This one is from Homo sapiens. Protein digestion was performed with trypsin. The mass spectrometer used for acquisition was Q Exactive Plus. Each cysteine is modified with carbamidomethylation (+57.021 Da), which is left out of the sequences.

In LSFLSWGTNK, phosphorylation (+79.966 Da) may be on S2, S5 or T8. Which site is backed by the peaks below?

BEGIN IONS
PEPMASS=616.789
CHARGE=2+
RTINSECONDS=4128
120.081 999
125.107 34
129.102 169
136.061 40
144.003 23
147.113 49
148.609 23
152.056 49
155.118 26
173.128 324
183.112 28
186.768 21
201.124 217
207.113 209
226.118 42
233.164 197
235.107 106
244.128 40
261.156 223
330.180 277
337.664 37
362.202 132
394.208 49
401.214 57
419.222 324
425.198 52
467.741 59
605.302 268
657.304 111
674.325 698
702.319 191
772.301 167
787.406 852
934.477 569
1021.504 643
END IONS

The site is S5, and the peptide is written LSFLS(ph)WGTNK. Placement on S5 fits b2 at 201.124 and y6 at 772.301; placement on S2 does not. The observation of y3 at 362.202, y4 at 419.222 and y5 at 605.302 is consistent with S5 and inconsistent with T8.

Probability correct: 99%
Peak assignments:
y1	147.11
y2	261.16
y3	362.20
y4	419.22
y5	605.30
y6	772.30
b2	201.12
y1-H2O	129.10
y2-NH3	244.13
y4-H2O	401.21
y6-H3PO4	674.33
y6-H3PO4++	337.66
y7-H3PO4	787.41
y7-H3PO4++	394.21
y8-H3PO4	934.48
y8-H3PO4++	467.74
y9-H3PO4	1021.50
b2-H2O	183.11
b3-H2O	330.18
a2	173.13
internal SF-CO	207.11
internal SF	235.11
imm. F	120.08